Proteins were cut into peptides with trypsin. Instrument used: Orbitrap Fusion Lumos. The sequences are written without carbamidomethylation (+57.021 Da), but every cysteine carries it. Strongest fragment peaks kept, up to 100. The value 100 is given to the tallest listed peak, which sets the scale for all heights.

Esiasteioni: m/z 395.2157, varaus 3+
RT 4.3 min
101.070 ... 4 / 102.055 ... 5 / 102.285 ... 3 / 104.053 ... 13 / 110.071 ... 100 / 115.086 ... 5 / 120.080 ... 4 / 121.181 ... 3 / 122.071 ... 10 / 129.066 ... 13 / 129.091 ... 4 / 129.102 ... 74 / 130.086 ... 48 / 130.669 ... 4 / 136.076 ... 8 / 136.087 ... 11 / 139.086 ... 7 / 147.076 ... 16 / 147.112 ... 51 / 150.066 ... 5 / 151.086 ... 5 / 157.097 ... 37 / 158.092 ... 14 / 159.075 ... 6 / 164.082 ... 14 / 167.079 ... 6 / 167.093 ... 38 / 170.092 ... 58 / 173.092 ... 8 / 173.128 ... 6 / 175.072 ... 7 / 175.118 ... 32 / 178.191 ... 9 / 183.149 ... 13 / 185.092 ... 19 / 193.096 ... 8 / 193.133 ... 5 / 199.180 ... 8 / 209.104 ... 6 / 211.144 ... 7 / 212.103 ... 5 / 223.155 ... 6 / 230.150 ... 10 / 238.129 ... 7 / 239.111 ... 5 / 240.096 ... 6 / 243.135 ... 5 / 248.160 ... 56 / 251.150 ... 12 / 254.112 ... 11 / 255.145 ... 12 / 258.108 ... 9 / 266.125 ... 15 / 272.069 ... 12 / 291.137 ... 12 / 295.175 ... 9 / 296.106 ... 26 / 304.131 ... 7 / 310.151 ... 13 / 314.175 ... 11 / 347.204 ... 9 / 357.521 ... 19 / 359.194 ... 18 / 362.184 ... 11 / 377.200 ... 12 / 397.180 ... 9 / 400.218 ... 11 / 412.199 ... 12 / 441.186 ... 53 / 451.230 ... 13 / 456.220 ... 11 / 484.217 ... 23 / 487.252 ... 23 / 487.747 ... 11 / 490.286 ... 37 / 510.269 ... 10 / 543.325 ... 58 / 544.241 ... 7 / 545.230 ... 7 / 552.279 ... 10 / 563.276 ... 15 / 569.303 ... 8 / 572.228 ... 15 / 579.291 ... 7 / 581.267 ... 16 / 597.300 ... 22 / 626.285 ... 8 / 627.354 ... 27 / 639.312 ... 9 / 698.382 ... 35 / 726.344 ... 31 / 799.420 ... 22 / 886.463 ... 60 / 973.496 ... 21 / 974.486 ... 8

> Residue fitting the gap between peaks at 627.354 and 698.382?
The difference is 71.028, which corresponds to alanine (A), residue mass 71.037.

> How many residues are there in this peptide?
A total of 11 residues.

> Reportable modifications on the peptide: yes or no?
No, there is none to report.

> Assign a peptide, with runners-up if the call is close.
LPSSTAHLETK
Certainty: secure, 99%

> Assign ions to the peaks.
imm H (110.071), y1-H2O+ (129.102), y8+ (886.463), y2+ (248.160), y1+ (147.112), y1-NH3+ (130.086), y4+ (490.286), y6+ (698.382), y5+ (627.354), y9++ (487.252), y7+ (799.420), y9+ (973.496), y10+++ (357.521), y3-H2O+ (359.194), int PSSTAH (581.267), int AHLE (451.230), a2+ (183.149), int TAH (310.151), y3+ (377.200), y7++ (400.218), y5++ (314.175), y2-H2O+ (230.150), int STAH (397.180), b2+ (211.144), b2-H2O+ (193.133), imm E (102.055)